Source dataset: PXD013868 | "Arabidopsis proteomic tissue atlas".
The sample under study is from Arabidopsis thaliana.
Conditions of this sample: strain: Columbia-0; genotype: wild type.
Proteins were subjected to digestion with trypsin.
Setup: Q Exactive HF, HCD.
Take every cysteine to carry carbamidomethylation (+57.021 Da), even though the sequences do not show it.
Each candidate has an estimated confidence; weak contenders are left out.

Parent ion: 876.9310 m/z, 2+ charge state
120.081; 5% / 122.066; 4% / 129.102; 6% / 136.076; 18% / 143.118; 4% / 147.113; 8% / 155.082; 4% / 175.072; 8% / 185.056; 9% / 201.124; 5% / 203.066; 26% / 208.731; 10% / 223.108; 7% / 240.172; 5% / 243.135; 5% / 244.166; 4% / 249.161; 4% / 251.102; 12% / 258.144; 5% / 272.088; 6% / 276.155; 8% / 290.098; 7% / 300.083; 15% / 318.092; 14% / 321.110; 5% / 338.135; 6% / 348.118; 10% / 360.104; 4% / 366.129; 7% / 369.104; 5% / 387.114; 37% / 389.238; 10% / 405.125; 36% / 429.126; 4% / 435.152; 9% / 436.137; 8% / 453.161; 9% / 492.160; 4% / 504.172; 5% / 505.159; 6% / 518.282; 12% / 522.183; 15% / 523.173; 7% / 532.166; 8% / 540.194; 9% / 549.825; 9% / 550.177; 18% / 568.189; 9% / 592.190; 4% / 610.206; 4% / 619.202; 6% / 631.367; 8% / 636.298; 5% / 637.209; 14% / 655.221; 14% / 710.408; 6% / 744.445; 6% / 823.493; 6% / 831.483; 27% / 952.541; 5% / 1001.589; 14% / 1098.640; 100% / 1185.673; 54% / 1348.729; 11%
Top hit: DSDSYSPGISLLELEK, secure, 99%
Modifications: none
Elemental formula: C76H121N17O30
Calculated monoisotopic mass: 1751.8465 Da
Precursor mass error: +0.5 ppm
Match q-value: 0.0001
Neutral mass: 1751.847 Da
Order taken from the database: D1-S2, G8-I9
Assignments:
y1-H2O 129.102
immonium Y 136.076
y1 147.113
internal-PG 155.082
a2 175.072
b2-H2O 185.056
internal-IS 201.124
b2 203.066
internal-SY-CO 223.108
internal-LE 243.135
internal-SY 251.102
y2-H2O 258.144
y2 276.155
a3 290.098
b3-H2O 300.083
b3 318.092
internal-SYS 338.135
internal-DSY-H2O 348.118
internal-DSY 366.129
b4-H2O 387.114
y3 389.238
b4 405.125
internal-SDSY 453.161
y4 518.282
a5 540.194
y10++ 549.825
b5-H2O 550.177
b5 568.189
y5 631.367
b6-H2O 637.209
b6 655.221
y6 744.445
y7 831.483
y9 1001.589
y10 1098.640
y11 1185.673
y12 1348.729